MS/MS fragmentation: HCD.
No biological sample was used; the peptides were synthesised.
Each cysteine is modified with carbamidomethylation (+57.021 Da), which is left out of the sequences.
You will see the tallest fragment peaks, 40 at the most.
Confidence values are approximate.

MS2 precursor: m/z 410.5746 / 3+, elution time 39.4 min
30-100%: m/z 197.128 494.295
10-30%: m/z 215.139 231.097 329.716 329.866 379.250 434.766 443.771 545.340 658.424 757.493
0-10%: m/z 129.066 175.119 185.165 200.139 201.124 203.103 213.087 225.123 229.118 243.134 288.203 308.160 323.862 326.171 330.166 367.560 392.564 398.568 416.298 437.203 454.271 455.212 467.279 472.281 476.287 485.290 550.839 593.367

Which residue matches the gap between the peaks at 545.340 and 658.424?
That is a gap of 113.084, so it matches leucine or isoleucine (L/I) (residue mass 113.084).

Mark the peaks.
y1 +R 175.119, y2 +L 288.203, y3 +K 416.298, y4 +E 545.340, y5 +L 658.424, y5²⁺ 329.716, y6 +V 757.493, y6²⁺ 379.250, y7²⁺ +E 443.771, y8²⁺ +T 494.295, y8³⁺ 329.866, y9²⁺ +I 550.839, y9³⁺ 367.560, b2 +EI 243.134, y3-NH3²⁺ 200.139, y7-H2O²⁺ 434.766, y8-H2O²⁺ 485.290, b2-H2O 225.123, b3-H2O 326.171, b4-H2O 455.212, a2 215.139, int. EV-CO 201.124, int. TE-CO 203.103, int. TE-H2O 213.087, int. EV 229.118, int. TE 231.097, int. TEV 330.166

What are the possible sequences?
#1 EITEVLEKLR	0.99